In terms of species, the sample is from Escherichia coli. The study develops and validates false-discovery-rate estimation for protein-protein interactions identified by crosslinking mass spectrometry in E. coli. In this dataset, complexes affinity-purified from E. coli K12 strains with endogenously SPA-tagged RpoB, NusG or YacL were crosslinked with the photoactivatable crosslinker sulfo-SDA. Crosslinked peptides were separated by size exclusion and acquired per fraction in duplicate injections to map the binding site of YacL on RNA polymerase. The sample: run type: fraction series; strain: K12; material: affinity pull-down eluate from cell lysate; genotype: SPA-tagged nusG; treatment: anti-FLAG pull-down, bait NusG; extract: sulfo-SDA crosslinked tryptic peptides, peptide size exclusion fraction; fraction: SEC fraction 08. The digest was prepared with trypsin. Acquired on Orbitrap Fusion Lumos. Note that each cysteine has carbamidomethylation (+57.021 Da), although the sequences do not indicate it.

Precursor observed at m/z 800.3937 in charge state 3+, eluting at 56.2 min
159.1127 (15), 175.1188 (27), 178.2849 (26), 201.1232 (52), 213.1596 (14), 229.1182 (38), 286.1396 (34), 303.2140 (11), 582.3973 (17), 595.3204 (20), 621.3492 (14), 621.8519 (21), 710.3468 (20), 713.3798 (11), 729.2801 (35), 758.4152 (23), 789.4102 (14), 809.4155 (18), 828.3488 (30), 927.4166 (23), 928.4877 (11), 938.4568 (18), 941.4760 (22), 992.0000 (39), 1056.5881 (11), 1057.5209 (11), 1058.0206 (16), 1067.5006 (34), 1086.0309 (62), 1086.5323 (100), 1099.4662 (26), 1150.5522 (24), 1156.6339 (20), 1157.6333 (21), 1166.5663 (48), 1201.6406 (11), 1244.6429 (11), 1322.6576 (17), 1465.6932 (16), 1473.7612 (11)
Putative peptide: VEGMTFLRPVAVGDVVCCYAR
Confidence: almost certain
Competing matches: none
Modifications: only the fixed ones
Chemical formula: C104H167N29O30S3
Calculated mass: 2398.1596 Da
Matched intensity: 57%
Backbone bonds with an ion: 12 of 20
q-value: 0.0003
Protein match: Acyl-CoA thioester hydrolase YciA (yciA, P0A8Z0)
Position in protein: 59-79
Organism: Escherichia coli
Residues the ladder does not order: F6-R8, P9-A11, G13-D14, C17-A20
Matched peaks: y1 175.12, a2 201.12, b2 229.12, b3 286.14, y5 729.28, y6 828.35, y7 927.42, y16(2+) 941.48, y17(2+) 992.00, y18(2+) 1057.52, y18(2+) 13C 1058.02, y19(2+) 1086.03, y19(2+) 13C 1086.53, y9 1099.47, y20(2+) 1150.55, b11 1201.64, y13 1465.69